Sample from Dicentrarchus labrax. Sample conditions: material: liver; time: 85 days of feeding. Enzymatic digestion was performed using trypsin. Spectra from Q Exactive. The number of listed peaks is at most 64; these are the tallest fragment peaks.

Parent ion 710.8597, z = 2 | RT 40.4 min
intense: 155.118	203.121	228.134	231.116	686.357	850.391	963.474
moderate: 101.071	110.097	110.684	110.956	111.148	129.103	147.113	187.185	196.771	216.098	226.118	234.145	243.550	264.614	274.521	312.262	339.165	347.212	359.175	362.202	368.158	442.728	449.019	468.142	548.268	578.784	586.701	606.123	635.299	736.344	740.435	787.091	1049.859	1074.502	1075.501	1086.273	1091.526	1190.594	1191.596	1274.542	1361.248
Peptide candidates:
* VMVQINTSGEQSK, probability 99%
PTMs: none
Formula: C58H101N17O22S
Error: +1.5 ppm
Protein's organism: Dicentrarchus labrax
Neutral mass: 1419.705 Da
Matched peaks: {"y1": 147.113, "y2": 234.145, "y3": 362.202, "y5": 548.268, "y6": 635.299, "y7": 736.344, "y8": 850.391, "y9": 963.474, "y10": 1091.526, "y11": 1190.594, "b2": 231.116, "y1-H2O": 129.103, "y10-NH3": 1074.502, "a2": 203.121, "int(NT)": 216.098, "int(VQ)": 228.134, "int(MVQ)": 359.175, "imm Q": 101.071, "y10-NH3 13C": 1075.501, "y11 13C": 1191.596}